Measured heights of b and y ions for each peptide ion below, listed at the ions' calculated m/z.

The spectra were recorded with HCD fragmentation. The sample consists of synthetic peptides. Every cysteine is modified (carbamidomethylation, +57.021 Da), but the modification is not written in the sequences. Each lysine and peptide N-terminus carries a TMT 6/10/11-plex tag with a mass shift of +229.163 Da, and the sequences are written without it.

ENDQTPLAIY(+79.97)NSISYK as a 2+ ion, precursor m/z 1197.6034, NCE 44
359.213	27	b1+
376.276	39	y1+
473.256	17	b2+
539.339	22	y2+
588.283	100	b3+
626.371	31	y3+
716.341	33	b4+
739.455	7	y4+
789.413	14	y11++
817.389	23	b5+
826.487	5	y5+
914.442	2	b6+
940.530	4	y6+
1027.526	7	b7+
1098.563	6	b8+
1183.560	1	y7+
1211.647	1	b9+

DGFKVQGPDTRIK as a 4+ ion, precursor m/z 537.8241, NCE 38
323.234	1	y3++
345.197	5	b1+
373.758	100	y4++
376.276	11	y1+
402.219	1	b2+
453.776	6	b4++
503.310	5	b5++
549.287	1	b3+
567.340	6	b6++
595.850	4	b7++
602.033	3	y12+++
701.890	17	b9++

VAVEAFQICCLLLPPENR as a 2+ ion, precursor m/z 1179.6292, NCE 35
175.119	11	y1+
289.162	16	y2+
329.239	30	b1+
400.276	36	b2+
499.344	26	b3+
515.257	6	y4+
612.310	100	y5+
628.387	31	b4+
699.424	23	b5+
725.394	12	y6+
838.478	8	y7+
846.492	20	b6+
951.562	4	y8+
974.551	27	b7+
1087.635	13	b8+
1111.593	7	y9+
1247.666	5	b9+
1271.624	11	y10+
1384.708	11	y11+
1407.696	9	b10+
1512.766	8	y12+
1520.780	9	b11+
1633.864	12	b12+
1730.872	11	y14+
1746.948	8	b13+
1859.914	9	y15+
1958.983	3	y16+

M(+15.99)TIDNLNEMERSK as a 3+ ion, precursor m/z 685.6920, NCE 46
310.208	18	y3++
376.276	63	y1+
377.206	9	b1+
440.250	29	y5++
463.308	100	y2+
478.253	13	b2+
561.792	6	y7++
591.337	9	b3+
618.334	11	y8++
619.409	15	y3+
675.356	75	y9++
706.364	18	b4+
732.869	10	y10++
789.411	53	y11++
820.407	18	b5+
839.935	12	y12++
879.492	16	y5+
1008.535	8	y6+
1122.578	29	y7+
1176.577	8	b8+
1235.661	11	y8+
1307.617	8	b9+
1349.704	14	y9+
1464.731	19	y10+
1678.863	17	y12+

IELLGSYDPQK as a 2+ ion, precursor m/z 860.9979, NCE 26
343.254	8	b1+
376.276	8	y1+
472.297	10	b2+
504.334	1	y2+
585.381	12	b3+
601.387	100	y3+
698.465	17	b4+
716.414	5	y4+
755.486	5	b5+
842.518	5	b6+
879.477	3	y5+
966.509	4	y6+
1005.582	3	b7+
1023.531	15	y7+
1120.609	74	b8+
1136.615	6	y8+
1249.699	4	y9+
1345.720	2	b10+
1378.742	6	y10+

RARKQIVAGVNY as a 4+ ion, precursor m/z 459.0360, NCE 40
182.081	27	y1+
296.124	2	y2+
366.914	3	b5+++
386.271	2	b1+
404.608	9	b6+++
437.631	10	b7+++
457.308	4	b2+
461.310	18	b8+++
480.317	100	b9+++
513.340	11	b10+++
549.867	1	b5++
551.354	17	b11+++
606.409	2	b6++
613.410	2	b3+
655.943	3	b7++
691.461	5	b8++
719.972	23	b9++